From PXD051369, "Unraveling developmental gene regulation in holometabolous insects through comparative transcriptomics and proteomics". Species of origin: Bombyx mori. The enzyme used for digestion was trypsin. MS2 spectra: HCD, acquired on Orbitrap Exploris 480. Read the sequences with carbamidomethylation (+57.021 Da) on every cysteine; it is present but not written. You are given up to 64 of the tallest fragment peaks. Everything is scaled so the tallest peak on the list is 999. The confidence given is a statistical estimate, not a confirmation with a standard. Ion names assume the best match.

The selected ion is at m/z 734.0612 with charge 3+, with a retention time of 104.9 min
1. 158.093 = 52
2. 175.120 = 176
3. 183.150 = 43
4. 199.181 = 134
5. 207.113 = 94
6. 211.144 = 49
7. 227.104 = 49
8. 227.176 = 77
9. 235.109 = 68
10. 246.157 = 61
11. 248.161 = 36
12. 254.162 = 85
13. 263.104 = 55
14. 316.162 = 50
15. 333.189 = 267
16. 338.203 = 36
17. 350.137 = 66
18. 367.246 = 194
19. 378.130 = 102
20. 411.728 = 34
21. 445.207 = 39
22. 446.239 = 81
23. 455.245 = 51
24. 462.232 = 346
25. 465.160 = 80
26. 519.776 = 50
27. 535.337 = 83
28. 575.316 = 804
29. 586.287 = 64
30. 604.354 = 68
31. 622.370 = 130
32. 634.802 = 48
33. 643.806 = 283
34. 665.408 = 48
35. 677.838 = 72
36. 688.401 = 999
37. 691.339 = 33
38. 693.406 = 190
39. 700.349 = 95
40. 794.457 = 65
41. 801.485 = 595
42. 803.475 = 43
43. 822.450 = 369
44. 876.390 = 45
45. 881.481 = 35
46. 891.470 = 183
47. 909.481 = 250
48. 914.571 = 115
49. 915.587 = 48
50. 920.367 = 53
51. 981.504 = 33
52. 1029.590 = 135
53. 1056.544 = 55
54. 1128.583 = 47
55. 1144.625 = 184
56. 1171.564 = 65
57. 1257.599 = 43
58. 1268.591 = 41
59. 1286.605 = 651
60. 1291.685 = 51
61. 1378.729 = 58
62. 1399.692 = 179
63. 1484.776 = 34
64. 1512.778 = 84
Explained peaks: 158.093: y1-17 | 175.120: y1 | 183.150: internal PL-28 | 199.181: internal LL-28 | 207.113: internal SF-28 | 211.144: internal PL | 227.176: internal LL | 235.109: internal SF | 246.157: y2 | 254.162: b2 | 263.104: internal FD | 316.162: y3-17 | 333.189: y3 | 338.203: b7-18(2+) | 350.137: internal SFD | 367.246: b3 | 378.130: internal FDD | 411.728: b8(2+) | 445.207: y4-17 | 446.239: b9-18(2+) | 455.245: b9(2+) | 462.232: y4 | 465.160: internal SFDD | 519.776: b10-18(2+) | 535.337: b5 | 575.316: y5 | 586.287: b11(2+) | 604.354: b6-18 | 622.370: b6 | 634.802: b12-18(2+) | 643.806: b12(2+) | 665.408: a7 | 688.401: y6 | 691.339: b13-18(2+) | 693.406: b7 | 700.349: b13(2+) | 794.457: a8 | 801.485: y7 | 822.450: b8 | 881.481: a9 | 891.470: b9-18 | 909.481: b9 | 914.571: y8 | 1029.590: y9 | 1056.544: b10 | 1144.625: y10 | 1268.591: b12-18 | 1286.605: b12 | 1291.685: y11 | 1378.729: y12 | 1399.692: b13 | 1484.776: a14 | 1512.778: b14
Peptide: RPLPASAESFDDLLIIESAR (99%)
Elemental formula: C97H158N26O32
Monoisotopic mass: 2199.1535 Da
Precursor error: +3.7 ppm
Backbone bonds with an ion: 17 of 19
Observed mass: 2199.162 Da
Order taken from the database: R1-P2, P4-A5